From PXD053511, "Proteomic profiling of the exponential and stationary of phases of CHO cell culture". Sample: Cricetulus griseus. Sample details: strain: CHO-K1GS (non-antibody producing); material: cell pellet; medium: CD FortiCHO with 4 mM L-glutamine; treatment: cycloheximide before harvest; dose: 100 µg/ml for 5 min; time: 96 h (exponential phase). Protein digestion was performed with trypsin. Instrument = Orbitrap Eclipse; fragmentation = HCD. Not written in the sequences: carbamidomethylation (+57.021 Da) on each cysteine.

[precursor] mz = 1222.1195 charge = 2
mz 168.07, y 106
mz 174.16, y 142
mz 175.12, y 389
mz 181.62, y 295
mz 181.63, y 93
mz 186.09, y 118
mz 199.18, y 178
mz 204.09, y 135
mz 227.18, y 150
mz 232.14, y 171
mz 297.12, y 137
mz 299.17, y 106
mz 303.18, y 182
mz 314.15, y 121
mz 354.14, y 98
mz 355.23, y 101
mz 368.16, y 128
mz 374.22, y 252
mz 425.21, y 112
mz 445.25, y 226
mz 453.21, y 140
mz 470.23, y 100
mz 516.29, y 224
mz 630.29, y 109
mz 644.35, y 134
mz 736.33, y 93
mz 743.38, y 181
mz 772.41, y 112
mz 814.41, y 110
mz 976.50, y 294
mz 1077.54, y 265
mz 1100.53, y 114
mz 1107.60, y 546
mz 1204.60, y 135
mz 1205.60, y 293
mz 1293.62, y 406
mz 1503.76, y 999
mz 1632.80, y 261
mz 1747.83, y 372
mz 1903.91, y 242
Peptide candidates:
1) IIQGQGVDEPLSETGFQQAAAAGR: 0.99
Modifications: none; Monoisotopic mass: 2442.2139 Da; Precursor error: +4.3 ppm; Bond coverage: 17 of 23; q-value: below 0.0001; Protein: Fructose-2,6-bisphosphatase TIGAR (Tigar, G3GUK0); Residues: 21-44
Matched peaks: y15 1503.76; y13 1293.62; y1 175.12; y17 1747.83; y10 976.50; y11 1077.54; y16 1632.80; y4 374.22; y19 1903.91; y5 445.25; y6 516.29; y3 303.18; y15-H2O²⁺ 743.38; a2 199.18; y2 232.14; b2 227.18; y7 644.35; internal QGQ 314.15; internal QG 186.09; y8 772.41; internal IQG 299.17; b3 355.23